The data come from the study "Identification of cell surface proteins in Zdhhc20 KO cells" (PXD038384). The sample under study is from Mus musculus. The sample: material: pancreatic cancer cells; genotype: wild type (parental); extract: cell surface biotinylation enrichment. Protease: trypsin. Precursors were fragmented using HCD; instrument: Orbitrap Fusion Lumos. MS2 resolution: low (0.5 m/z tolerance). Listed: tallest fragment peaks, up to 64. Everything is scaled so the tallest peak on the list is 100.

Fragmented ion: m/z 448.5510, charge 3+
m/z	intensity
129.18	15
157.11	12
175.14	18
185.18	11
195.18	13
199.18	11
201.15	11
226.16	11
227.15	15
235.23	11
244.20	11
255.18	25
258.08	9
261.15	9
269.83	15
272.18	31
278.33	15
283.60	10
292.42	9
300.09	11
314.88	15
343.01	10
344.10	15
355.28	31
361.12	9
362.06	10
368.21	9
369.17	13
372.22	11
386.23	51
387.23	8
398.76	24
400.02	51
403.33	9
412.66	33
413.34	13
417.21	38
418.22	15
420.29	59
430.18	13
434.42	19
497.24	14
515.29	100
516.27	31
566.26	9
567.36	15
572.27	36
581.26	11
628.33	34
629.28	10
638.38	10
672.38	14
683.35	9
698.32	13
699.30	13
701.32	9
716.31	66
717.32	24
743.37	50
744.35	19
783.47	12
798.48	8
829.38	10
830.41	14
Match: KGCQPSDIENPR (very high)
Modifications: none | Monoisotopic mass: 1342.6299 Da | Intensity explained: 51% | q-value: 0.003 | Species: Mus musculus
Fragment matches:
ion	m/z
y_1+	175.14
y_2+	272.18
y_3+	386.23
y_4+	515.29
y_5+	628.33
y_5++	314.88
y_6+	743.37
y_6++	372.22
y_7+	830.41
b_4+	417.21
b_7+	716.31
b_8+	829.38
y_1-H2O+	157.11
y_2-NH3+	255.18
y_3-H2O+	368.21
y_3-NH3+	369.17
b_7-H2O+	698.32
a_3+	261.15
b_5-NH3+ or y_4-H2O+	497.24
y_3+ M+1	387.23
b_4+ M+1	418.22
y_4+ M+1	516.27
y_5+ M+1	629.28
b_7+ M+1	717.32
y_6+ M+1	744.35